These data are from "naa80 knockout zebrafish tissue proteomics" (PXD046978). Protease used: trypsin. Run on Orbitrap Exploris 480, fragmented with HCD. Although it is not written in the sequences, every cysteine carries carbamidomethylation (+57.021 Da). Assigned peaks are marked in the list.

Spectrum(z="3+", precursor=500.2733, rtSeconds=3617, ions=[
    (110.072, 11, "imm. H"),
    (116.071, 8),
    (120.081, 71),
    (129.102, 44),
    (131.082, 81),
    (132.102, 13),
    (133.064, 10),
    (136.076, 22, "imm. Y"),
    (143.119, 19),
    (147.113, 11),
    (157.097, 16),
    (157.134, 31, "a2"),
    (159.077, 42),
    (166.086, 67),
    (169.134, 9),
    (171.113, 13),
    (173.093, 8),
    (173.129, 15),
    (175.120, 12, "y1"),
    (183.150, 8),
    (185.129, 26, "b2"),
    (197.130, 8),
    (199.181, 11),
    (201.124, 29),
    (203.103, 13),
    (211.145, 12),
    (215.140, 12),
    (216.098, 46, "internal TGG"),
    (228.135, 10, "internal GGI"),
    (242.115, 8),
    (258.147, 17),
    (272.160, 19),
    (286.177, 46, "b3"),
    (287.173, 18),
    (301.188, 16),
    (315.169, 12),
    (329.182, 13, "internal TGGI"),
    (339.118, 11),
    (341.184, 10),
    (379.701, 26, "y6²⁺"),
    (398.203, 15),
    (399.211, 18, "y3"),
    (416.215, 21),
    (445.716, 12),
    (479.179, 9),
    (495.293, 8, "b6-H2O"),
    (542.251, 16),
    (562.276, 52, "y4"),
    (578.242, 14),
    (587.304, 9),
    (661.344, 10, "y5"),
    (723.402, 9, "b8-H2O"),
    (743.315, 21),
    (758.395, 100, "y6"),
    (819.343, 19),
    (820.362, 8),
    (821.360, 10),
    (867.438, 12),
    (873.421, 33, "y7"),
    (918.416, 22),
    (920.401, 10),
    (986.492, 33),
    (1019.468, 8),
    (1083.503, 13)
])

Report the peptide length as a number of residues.
Residues: 14.

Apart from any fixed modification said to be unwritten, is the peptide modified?
No, none.

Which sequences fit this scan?
IATGGIIDPVYSHR, confident

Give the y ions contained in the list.
y1, y3, y4, y5, y6 and y7.

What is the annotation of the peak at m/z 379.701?
m/z 379.701 represents y6²⁺, namely the last 6 residues (PVYSHR), charge 2+.

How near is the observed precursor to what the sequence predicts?
From the calculated m/z, 500.2719, an error of +2.7 ppm follows.